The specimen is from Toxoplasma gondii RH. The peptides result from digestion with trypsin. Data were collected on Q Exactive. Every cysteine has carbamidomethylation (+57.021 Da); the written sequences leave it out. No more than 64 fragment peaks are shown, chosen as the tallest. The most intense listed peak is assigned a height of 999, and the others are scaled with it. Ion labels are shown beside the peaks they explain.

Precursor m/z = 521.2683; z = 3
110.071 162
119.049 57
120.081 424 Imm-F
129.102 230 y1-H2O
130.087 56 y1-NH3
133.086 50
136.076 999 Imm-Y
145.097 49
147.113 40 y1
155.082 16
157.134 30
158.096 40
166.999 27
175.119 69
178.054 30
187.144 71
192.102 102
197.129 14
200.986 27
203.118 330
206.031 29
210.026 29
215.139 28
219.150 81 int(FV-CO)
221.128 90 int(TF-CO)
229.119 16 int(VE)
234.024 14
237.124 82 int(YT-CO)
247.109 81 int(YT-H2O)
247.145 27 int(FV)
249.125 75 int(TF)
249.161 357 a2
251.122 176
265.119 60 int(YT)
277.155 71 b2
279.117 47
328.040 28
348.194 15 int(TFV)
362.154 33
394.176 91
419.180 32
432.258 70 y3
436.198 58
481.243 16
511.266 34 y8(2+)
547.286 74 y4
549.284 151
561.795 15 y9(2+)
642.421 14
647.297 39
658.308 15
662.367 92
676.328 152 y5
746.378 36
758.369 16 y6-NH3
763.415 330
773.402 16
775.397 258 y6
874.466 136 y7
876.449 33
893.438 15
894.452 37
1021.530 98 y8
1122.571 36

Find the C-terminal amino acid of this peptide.
Lysine (K)

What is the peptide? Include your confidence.
  YLYTFVVEDREK - 99%

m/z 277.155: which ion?
m/z 277.155 represents b2, namely the first 2 residues (YL), charge 1+.